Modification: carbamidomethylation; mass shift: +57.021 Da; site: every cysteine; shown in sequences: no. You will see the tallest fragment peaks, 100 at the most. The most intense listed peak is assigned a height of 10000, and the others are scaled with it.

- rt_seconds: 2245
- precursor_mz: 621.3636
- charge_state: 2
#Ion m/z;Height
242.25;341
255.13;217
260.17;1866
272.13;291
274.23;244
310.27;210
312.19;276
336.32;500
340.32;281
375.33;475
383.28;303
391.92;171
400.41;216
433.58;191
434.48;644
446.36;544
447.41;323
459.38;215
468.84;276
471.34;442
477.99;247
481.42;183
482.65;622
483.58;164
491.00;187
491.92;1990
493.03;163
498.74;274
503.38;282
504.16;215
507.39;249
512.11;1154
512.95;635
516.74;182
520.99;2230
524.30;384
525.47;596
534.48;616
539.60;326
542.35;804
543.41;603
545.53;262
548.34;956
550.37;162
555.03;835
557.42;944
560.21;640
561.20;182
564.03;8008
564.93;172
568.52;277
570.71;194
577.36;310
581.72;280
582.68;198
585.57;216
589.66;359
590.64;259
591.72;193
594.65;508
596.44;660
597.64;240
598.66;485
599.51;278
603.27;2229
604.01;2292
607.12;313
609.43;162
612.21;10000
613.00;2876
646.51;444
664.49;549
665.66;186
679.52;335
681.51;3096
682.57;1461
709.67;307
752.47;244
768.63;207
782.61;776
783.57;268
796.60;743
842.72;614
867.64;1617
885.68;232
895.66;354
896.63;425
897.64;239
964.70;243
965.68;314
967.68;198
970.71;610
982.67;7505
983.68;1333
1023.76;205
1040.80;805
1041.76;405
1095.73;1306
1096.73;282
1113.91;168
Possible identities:
1) DRKPVTVADLK (confident)
PTMs: none
Molecular formula: C54H96N16O17
Calculated mass: 1240.7139 Da
Precursor mass error: -1.0 ppm
Cleavages seen: 9 of 10
From protein: Formate--tetrahydrofolate ligase (fhs, A6QHR5)
Position in protein: 229-239
Annotation:
y2-18 242.25
b2-17 255.13
y2 260.17
y3 375.33
b3-17 383.28
b3 400.41
y4 446.36
b9^2 491.92
y5 545.53
b10^2 548.34
y10-18^2 555.03
y10^2 564.03
b5 596.44
b5 M+1 597.64
parent-18^2 612.21
y6 646.51
b6-18 679.52
b7 796.60
b8 867.64
b9-18 964.70
b9-17 965.68
y9 970.71
b9 982.67
b9 M+1 983.68
b10 1095.73
b10 M+1 1096.73

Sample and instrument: Organism: Staphylococcus aureus subsp. aureus str. Newman. For digestion, trypsin was used. Peptides were fragmented with CID. Fragment m/z values are accurate only to about 0.5.